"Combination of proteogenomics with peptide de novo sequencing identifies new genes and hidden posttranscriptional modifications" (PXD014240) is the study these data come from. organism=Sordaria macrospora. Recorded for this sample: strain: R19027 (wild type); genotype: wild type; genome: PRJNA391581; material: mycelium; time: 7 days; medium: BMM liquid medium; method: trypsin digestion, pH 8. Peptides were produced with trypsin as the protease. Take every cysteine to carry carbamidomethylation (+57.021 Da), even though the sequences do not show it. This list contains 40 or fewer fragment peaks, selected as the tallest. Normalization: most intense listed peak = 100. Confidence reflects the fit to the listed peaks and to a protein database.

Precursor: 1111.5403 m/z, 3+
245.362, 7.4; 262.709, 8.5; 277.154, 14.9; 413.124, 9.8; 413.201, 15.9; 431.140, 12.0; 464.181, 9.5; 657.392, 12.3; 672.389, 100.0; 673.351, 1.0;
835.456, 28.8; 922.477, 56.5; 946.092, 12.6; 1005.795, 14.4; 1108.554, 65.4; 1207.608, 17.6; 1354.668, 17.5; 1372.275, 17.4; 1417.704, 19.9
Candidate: YLIGPIYSEGGPAVEDADMFVWSYPSEVLK
Posterior probability: 0.60
Labelled peaks:
245.362, 7.4 "?"; 262.709, 8.5 "?"; 277.154, 14.9 "b2"; 413.124, 9.8 "?"; 413.201, 15.9 "internal PSEV"; 431.140, 12.0 "internal EDAD"; 464.181, 9.5 "?"; 657.392, 12.3 "b6"; 672.389, 100.0 "y6"; 673.351, 1.0 "?";
835.456, 28.8 "y7"; 922.477, 56.5 "y8"; 946.092, 12.6 "?"; 1005.795, 14.4 "?"; 1108.554, 65.4 "y9"; 1207.608, 17.6 "y10"; 1354.668, 17.5 "?"; 1372.275, 17.4 "?"; 1417.704, 19.9 "b14"